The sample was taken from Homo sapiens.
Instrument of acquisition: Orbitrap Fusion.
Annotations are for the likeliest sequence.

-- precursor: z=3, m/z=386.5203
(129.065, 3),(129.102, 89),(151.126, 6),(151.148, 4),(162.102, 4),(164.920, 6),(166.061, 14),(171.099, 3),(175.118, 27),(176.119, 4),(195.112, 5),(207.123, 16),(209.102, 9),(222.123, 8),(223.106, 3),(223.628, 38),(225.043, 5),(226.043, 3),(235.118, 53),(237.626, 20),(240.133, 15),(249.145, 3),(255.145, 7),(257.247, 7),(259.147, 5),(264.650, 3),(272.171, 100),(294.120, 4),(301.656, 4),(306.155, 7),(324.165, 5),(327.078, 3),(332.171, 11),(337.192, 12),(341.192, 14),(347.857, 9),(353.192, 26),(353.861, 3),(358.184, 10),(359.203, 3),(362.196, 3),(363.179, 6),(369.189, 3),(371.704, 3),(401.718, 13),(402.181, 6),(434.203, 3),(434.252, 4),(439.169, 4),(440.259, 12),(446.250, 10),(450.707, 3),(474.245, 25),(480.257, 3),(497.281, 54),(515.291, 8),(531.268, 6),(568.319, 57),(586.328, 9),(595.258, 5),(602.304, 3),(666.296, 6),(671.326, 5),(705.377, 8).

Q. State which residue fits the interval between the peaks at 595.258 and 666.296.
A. The residue mass of alanine (A) is 71.037, which matches the gap of 71.038.

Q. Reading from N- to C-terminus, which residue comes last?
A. R = arginine.

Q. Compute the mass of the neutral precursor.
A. Multiplying (m/z − 1.00728) by 3 gives a neutral mass of 1156.539 Da.

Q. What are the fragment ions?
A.
ion	m/z
int AG	129.07
y3-H3PO4++	171.10
y1	175.12
y1 iso1	176.12
int PH-CO	207.12
int HA	209.10
int PH	235.12
b4-H2O++	237.63
b2-H2O	240.13
y5-H3PO4++	249.15
y2-NH3	255.15
y2	272.17
b6-H2O++	301.66
int PHA	306.16
y3-H3PO4	341.19
y7-H3PO4++	353.19
prec-H3PO4+++	353.86
int PHAG	363.18
y8-H3PO4++	401.72
y7++	402.18
int KPHA	434.25
y3	439.17
y4-H3PO4	440.26
y8++	450.71
b4-H2O	474.25
y5-H3PO4	497.28
y6-H3PO4	568.32
y5	595.26
b6-H2O	602.30
y6	666.30
y7-H3PO4	705.38

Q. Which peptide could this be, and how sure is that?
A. EKPHAGVS(ph)PR 99%

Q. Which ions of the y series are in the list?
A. y1, y2, y3, y5, y6, y7 and y8.